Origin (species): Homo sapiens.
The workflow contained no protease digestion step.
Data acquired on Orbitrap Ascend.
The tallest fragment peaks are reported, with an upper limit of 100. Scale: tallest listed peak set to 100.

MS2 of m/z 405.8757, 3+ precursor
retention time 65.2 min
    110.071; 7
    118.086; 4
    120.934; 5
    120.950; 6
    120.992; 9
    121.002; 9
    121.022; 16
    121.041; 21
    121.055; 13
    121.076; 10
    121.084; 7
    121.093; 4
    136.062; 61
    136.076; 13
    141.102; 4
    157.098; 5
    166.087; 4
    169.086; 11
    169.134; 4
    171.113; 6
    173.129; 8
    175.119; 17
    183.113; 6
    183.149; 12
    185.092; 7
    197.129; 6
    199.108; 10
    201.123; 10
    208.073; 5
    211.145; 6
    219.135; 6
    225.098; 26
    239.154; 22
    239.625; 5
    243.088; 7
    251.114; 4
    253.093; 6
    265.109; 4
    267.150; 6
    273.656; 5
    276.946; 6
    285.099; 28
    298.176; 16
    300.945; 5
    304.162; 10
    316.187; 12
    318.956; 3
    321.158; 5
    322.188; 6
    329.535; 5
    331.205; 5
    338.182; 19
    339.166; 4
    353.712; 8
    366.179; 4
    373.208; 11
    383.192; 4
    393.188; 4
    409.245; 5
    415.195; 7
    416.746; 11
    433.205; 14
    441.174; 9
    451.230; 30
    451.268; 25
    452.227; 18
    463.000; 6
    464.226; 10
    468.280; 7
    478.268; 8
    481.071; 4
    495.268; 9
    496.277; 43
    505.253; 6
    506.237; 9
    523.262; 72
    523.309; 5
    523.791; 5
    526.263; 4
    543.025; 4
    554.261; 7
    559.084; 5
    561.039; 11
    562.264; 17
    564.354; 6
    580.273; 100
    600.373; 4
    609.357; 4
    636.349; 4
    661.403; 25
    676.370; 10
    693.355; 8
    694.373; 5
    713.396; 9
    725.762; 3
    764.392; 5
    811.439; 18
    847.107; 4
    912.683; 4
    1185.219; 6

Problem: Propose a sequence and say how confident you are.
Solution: {"SHLNALEERF": "99%"}

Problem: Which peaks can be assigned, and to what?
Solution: imm(H) at 110.071 | y1 at 166.087 | b2 at 225.098 | y2 at 322.188 | b3 at 338.182 | b7++ at 383.192 | internal EER at 415.195 | y3 at 451.230 | b4 at 452.227 | a5 at 495.268 | b5-H2O at 505.253 | b5-NH3 at 506.237 | b5 at 523.262 | y4-H2O at 562.264 | y4 at 580.273 | b6 at 636.349 | y5 at 693.355 | y6 at 764.392

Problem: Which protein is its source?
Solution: DNA polymerase delta catalytic subunit (POLD1, P28340), residues 1042 to 1051.